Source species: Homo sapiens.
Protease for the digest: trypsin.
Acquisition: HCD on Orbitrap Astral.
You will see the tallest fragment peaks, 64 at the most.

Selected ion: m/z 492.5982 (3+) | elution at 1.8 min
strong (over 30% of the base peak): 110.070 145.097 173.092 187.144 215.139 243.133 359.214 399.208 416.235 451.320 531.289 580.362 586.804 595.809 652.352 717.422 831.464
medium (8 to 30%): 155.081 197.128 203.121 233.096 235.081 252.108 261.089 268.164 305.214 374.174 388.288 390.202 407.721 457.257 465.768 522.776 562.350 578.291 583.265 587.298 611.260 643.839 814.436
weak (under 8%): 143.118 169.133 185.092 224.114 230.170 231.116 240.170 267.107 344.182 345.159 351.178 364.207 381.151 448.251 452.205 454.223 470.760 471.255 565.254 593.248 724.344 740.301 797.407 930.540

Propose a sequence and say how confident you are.
ATLEMVNHEK[TMTpro]
Posterior probability: 0.99
Other candidates: none in contention

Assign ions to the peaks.
y2 580.362, y1 451.320, y3^2+ 359.214, a2 145.097, y7^2+ 595.809, int TL-CO 187.144, int LE 243.133, imm. H 110.070, y6^2+ 531.289, b2 173.092, y4^2+ 416.235, y3 717.422, y8^2+ 652.352, int TL 215.139, y4 831.464, y7-H2O^2+ 586.804, b3-H2O 268.164, y5^2+ 465.768, int NH 252.108, y4-NH3^2+ 407.721, b2-H2O 155.081, int EM 261.089, y5-NH3^2+ 457.257, int EM-CO 233.096, int TL-H2O 197.128, y7-NH3^2+ 587.298, y2-H2O 562.350, int LEM 374.174, y6-NH3^2+ 522.776, y8-NH3^2+ 643.839, y4-NH3 814.436, int MV-CO 203.121, intact tag 305.214, int MV 231.116, int NH-CO 224.114, int HE 267.107, int NHE 381.151, int TLE 344.182, int MVN 345.159, int VNH 351.178